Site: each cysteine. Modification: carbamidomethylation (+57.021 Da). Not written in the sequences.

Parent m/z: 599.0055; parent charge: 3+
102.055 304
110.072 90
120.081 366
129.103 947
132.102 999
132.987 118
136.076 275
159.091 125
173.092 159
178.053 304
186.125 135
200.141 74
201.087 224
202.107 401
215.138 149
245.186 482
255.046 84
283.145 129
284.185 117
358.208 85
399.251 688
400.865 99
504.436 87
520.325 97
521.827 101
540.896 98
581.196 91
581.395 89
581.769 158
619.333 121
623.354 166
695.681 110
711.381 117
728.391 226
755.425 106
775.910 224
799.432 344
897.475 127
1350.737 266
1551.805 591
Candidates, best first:
* ATGKQELAKYFLAELL [99%]
Formula: C84H135N19O24; Intensity explained: 42%; Cleavages seen: 9 of 15; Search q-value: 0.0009; Precursor neutral mass: 1793.995 Da
Peak assignments: 132.102 y1, 245.186 y2, 173.092 b2, 358.208 b4, 728.391 b7, 799.432 b8, 619.333 b11++, 1350.737 b12, 711.381 b13++, 775.910 b14++, 102.055 imm. E, 120.081 imm. F, 136.076 imm. Y

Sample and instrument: Sample source (organism): Mus musculus. The peptides were not produced by a protease digestion step. These spectra were measured on Q Exactive.